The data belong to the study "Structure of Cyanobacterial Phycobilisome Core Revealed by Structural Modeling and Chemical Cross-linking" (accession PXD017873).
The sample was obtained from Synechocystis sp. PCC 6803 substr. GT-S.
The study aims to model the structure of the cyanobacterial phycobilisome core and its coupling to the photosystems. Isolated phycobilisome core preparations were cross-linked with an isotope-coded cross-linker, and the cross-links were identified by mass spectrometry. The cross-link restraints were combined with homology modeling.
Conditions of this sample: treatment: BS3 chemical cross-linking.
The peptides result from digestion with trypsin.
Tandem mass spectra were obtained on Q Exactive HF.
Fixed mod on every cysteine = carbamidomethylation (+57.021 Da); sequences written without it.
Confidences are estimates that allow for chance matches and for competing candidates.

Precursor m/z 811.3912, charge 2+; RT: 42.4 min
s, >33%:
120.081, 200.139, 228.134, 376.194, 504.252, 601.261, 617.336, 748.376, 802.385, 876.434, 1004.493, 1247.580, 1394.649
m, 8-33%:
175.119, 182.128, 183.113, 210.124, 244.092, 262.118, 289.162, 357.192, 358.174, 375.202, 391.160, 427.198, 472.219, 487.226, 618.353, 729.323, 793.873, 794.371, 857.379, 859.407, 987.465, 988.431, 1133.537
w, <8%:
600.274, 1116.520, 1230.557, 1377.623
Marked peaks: y1 175.119; y2 289.162; y3 376.194; y4 504.252; y5 617.336; y6 748.376; y7 876.434; y8 1004.493; y9 1133.537; y10 1247.580; y11 1394.649; b2 228.134; b3 375.202; y4-NH3 487.226; y7-NH3 859.407; y8-NH3 987.465; y9-NH3 1116.520; y10-NH3 1230.557; y11-NH3 1377.623; b2-H2O 210.124; b3-H2O 357.192; b3-NH3 358.174; b4-NH3 472.219; b5-H2O 600.274; b5-NH3 601.261; b6-NH3 729.323; b7-NH3 857.379; a2 200.139; prec-H2O++ 802.385; int. NE 244.092; int. FN 262.118; int. FNE 391.160; F immonium 120.081
What it could be:
- QVFNEQQMIQSNR: very strong
Precursor error: +0.0 ppm
Intensity explained: 90%
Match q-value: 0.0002
Organism: Synechocystis sp.
Precursor neutral mass: 1620.768 Da
Order taken from the database: Q1-V2